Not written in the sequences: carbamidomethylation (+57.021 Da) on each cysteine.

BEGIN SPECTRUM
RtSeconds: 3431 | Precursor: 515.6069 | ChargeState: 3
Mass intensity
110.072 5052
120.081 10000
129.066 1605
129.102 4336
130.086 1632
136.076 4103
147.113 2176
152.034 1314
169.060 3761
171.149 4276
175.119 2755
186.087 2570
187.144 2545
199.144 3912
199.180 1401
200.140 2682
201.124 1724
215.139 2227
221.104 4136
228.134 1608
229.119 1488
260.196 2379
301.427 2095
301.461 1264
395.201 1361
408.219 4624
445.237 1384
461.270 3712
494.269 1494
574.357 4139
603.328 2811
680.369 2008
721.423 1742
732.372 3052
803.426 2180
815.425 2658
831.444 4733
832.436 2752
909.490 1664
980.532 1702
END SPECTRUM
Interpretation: GQLEHASTFLSNLK
Estimated probability: 0.99
Next best: nothing close
Mods: none
Elemental formula: C68H109N19O22
Calculated monoisotopic mass: 1543.7995 Da
Bond coverage: 8 of 13
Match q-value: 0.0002
Precursor neutral mass: 1543.799 Da
Stretches of unproven order: G1-Q2, L3-H5, S7-T8, S11-N12
Fragment matches: imm(F) (120.081), imm(H) (110.072), y1-H2O (129.102), y5 (574.357), b2-NH3 (169.060), y4 (461.270), b2 (186.087), y2 (260.196), y1 (147.113), y12 2+ (680.369), y6 (721.423), y9 (980.532), y8 (909.490), y1-NH3 (130.086)

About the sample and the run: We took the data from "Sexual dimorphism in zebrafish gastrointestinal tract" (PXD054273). Species: Danio rerio. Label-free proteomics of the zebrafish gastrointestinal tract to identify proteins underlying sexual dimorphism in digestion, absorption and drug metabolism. Sample details: material: gastrointestinal tract. Protease used: trypsin. Which instrument and fragmentation? Q Exactive HF and HCD.